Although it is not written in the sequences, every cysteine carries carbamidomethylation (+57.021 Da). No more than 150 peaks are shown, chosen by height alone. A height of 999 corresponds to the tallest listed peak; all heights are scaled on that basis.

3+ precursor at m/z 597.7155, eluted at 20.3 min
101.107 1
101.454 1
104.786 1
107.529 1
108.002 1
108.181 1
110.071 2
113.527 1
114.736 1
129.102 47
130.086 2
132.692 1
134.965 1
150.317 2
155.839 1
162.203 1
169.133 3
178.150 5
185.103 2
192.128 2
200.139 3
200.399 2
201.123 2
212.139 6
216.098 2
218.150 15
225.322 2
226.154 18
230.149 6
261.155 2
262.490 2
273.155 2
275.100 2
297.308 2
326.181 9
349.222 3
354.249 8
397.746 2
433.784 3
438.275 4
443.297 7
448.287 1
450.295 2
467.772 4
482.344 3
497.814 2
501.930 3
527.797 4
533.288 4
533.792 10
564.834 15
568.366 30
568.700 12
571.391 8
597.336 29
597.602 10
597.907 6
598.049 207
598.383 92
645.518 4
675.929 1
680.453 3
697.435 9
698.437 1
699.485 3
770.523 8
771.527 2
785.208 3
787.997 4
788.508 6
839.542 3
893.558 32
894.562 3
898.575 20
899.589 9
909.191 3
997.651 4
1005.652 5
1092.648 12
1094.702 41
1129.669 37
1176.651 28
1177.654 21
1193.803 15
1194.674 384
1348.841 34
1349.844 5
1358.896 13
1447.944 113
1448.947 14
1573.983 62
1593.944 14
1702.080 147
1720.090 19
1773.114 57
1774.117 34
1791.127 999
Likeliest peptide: GGTKPKKPVGAAKKPKKA, probability 0.90
Modifications: none
Elemental formula: C81H147N25O20
Precursor error: -0.4 ppm
Intensity explained: 56%
Bond coverage: 11 of 17
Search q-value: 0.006
Species: Homo sapiens
Peak labels:
101.107: imm(K)
200.139: y2-H2O
201.123: y2-NH3
216.098: b3
218.150: y2
326.181: b4-H2O
349.222: b7++
354.249: int(KPK)
397.746: b8++
438.275: b9-H2O++
443.297: y4
482.344: int(KPKK)
571.391: y5
697.435: b7
698.437: b7 13C
699.485: y6
770.523: y7
771.527: y7 13C
893.558: b9
894.562: b9 13C
898.575: y9
997.651: y10
1092.648: b12
1094.702: y11
1348.841: b14
1349.844: b14 13C
1447.944: y14
1448.947: y14 13C
1573.983: b16
1702.080: b17
1791.127: parent

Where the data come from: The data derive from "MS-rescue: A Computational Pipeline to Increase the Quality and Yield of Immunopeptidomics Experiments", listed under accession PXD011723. Organism: Homo sapiens. Sample conditions: strain: Jurkat; material: cells; health: T-cell acute lymphoblastic leukemia; treatment: lysis with sodium deoxycholate; dose: 0.25% (w/v); extract: HLA class I immunoprecipitation (W6/32); fraction: pooled odd fractions. Protease digestion: not performed. Instrument of acquisition: Orbitrap Fusion Lumos.